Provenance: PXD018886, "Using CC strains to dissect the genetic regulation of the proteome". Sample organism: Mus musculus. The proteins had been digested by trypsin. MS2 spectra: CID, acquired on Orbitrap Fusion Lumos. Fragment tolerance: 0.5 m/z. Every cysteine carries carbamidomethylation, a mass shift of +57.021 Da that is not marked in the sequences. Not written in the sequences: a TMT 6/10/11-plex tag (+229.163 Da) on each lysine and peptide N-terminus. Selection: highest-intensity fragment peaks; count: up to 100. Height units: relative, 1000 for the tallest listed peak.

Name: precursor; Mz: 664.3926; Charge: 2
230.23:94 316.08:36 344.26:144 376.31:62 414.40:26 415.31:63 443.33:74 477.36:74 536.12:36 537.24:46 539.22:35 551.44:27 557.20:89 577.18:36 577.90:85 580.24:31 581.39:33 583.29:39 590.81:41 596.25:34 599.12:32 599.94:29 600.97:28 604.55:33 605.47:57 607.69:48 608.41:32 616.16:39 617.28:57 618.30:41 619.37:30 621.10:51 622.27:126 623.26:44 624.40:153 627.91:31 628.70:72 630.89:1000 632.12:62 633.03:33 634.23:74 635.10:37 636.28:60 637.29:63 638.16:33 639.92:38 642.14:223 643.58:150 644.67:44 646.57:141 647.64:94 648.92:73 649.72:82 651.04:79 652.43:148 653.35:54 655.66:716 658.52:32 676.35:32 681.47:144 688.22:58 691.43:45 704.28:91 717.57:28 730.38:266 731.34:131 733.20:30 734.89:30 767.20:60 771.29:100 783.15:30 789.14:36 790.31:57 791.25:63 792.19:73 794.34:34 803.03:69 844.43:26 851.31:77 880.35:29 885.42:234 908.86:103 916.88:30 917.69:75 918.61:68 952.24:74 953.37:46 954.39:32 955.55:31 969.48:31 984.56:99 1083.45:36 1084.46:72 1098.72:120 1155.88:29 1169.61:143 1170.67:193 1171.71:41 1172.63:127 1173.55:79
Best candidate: NVNFFTK
Conf.: high, 98%
Competing matches: n/a
PTMs: only the fixed ones | Molecular formula: C57[13C]8H100N12[15N]2O15 | Backbone bonds with an ion: 6 of 6 | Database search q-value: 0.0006
Ions assigned: a1 316.08; b1 344.26; y1 376.31; y2 477.36; b3-H2O 539.22; b3 557.20; y3 624.40; p-H2O^2 655.66; b4 704.28; y4 771.29; b5 851.31; y5 885.42; y6 984.56